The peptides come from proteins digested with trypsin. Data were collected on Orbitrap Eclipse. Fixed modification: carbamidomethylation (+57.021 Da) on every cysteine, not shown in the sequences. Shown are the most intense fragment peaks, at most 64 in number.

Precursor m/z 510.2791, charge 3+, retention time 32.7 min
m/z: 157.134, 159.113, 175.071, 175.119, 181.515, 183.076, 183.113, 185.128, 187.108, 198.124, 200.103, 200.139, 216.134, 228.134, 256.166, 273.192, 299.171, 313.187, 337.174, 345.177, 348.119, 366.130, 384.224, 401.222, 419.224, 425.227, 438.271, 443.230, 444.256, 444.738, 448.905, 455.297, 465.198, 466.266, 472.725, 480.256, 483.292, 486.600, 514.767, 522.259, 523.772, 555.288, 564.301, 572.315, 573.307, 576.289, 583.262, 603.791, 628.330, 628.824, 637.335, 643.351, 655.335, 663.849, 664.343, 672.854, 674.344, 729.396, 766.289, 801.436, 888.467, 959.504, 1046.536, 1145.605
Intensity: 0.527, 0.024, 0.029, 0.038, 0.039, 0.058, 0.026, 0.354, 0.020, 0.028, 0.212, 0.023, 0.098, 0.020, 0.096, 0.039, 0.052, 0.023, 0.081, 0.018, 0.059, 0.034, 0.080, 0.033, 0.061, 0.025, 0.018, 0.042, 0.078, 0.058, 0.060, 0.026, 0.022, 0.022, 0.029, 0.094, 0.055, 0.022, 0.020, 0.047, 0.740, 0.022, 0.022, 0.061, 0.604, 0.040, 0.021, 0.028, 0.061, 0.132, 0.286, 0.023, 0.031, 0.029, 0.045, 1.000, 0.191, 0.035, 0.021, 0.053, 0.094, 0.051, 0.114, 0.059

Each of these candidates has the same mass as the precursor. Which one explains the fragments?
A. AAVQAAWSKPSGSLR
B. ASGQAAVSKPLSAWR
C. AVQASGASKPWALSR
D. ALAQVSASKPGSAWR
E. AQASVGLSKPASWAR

Final answer: D, ALAQVSASKPGSAWR.

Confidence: 0.99
Peaks accounted for: 157.134 [a2] | 159.113 [int(VS-CO)] | 175.119 [y1] | 185.128 [b2] | 187.108 [int(VS)] | 198.124 [int(SK-H2O)] | 200.103 [int(AQ)] | 200.139 [int(QV-CO)] | 216.134 [int(SK)] | 228.134 [int(QV)] | 256.166 [b3] | 299.171 [int(AQV)] | 313.187 [int(LAQ)] | 337.174 [y6^2] | 345.177 [int(VSAS)] | 384.224 [b4] | 401.222 [y7^2] | 425.227 [y12^3] | 444.738 [y8^2] | 448.905 [y13^3] | 455.297 [a5] | 466.266 [b5-NH3] | 480.256 [y9^2] | 483.292 [b5] | 486.600 [y14^3] | 514.767 [y10-H2O^2] | 523.772 [y10^2] | 564.301 [y11-H2O^2] | 573.307 [y11^2] | 576.289 [y5] | 628.330 [y12-H2O^2] | 628.824 [y12-NH3^2] | 637.335 [y12^2] | 655.335 [y6-H2O] | 663.849 [y13-H2O^2] | 664.343 [y13-NH3^2] | 672.854 [y13^2] | 729.396 [y14^2] | 801.436 [y7] | 888.467 [y8] | 959.504 [y9] | 1046.536 [y10] | 1145.605 [y11]